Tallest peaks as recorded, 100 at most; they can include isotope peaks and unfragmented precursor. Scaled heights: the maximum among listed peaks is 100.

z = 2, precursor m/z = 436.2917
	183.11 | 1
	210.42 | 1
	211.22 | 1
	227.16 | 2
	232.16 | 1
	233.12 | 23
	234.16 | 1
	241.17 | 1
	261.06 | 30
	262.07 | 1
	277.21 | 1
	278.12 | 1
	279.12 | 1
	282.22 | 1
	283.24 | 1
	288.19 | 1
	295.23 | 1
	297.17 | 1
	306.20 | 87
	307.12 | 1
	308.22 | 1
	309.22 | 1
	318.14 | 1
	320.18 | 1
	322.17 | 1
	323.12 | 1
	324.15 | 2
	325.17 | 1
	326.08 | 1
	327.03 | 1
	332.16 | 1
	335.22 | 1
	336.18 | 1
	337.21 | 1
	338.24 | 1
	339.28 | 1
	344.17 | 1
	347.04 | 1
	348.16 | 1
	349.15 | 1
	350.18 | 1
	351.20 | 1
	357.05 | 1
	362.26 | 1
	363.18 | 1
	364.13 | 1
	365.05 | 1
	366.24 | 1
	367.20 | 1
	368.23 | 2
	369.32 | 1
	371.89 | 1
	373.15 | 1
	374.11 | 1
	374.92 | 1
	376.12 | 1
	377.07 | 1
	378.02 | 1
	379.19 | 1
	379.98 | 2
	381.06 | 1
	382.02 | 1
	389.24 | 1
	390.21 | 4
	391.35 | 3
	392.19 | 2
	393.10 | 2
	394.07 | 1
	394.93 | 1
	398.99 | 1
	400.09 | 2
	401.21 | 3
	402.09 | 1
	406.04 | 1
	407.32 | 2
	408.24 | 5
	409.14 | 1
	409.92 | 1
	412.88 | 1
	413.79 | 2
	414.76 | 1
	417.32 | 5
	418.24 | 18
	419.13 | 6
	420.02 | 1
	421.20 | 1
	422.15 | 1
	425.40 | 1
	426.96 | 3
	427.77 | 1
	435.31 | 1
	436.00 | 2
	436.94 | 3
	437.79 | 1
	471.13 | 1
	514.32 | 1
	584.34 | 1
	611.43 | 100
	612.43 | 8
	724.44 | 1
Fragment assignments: 401.21 y3+, 611.43 y5+, 306.20 y5++, 261.06 b2+, 233.12 a2+, 402.09 y3+ isotope, 612.43 y5+ isotope
Suggested sequence: FLPLLLR (60%); else LFPLLLR (5%); else something else (35%)
The fragments do not clearly separate these candidates.
Neutral mass: 870.569 Da

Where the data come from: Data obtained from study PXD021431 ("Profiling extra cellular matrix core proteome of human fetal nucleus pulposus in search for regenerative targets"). Sample: Homo sapiens. The digestion used trypsin. Data were collected with CID fragmentation on LTQ Orbitrap Velos. Fragment masses are of low resolution, good to about 0.5 m/z.